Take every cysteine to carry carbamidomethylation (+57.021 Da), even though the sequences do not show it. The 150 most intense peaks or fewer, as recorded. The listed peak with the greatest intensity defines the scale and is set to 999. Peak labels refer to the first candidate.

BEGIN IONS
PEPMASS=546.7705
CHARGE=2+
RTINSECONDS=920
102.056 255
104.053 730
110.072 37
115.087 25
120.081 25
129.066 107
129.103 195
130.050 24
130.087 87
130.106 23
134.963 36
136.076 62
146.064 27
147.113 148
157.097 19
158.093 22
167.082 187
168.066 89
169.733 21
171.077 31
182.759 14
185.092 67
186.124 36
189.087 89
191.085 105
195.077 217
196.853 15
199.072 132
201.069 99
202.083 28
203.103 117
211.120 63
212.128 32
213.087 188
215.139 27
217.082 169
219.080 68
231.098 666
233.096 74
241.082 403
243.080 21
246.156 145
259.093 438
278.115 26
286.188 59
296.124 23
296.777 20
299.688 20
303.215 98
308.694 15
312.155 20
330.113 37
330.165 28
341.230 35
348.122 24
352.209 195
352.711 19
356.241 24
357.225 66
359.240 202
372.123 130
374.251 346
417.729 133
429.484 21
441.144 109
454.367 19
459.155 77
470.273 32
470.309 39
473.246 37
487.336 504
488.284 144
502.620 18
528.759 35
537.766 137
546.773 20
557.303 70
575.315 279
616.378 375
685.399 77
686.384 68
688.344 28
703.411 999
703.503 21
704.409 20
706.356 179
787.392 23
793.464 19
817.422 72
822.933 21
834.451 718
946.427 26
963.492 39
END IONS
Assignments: a1 102.056; imm M 104.053; y1-H2O 129.103; y1-NH3 130.087; y1-H2O iso1 130.106; y1 147.113; SE-CO internal 189.087; MS-CO internal 191.085; SE-H2O internal 199.072; MS-H2O internal 201.069; SE internal 217.082; MS internal 219.080; a2 231.098; b2-H2O 241.082; b2 259.093; y2-NH3 286.188; y5-H2O^2 299.688; y2 303.215; y5^2 308.694; SEL-H2O internal 312.155; EMS-H2O internal 330.113; SEL internal 330.165; LAR internal 341.230; EMS internal 348.122; y6^2 352.209; y6^2 iso1 352.711; y3-H2O 356.241; y3-NH3 357.225; b3-H2O 372.123; y3 374.251; y7^2 417.729; b4-H2O 459.155; ELAR internal 470.273; y4-NH3 470.309; y8-H2O^2 473.246; y4 487.336; precursor-H2O^2 537.766; precursor^2 546.773; y5 616.378; y6-H2O 685.399; y6-NH3 686.384; y6 703.411; y6 iso1 704.409; y7-NH3 817.422; y7 834.451; b8 946.427; y8 963.492
Best candidate: EEMSELARK 99%
Modified residues: none | Formula: C44H77N13O17S | Calculated monoisotopic mass: 1091.5281 Da | Species: Mus musculus | Observed mass: 1091.526 Da | Order not fixed by the main ion series: none

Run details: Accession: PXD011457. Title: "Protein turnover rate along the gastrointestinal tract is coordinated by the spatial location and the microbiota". organism=Mus musculus. Proteolytic enzyme: trypsin. Peptide fragmentation: HCD.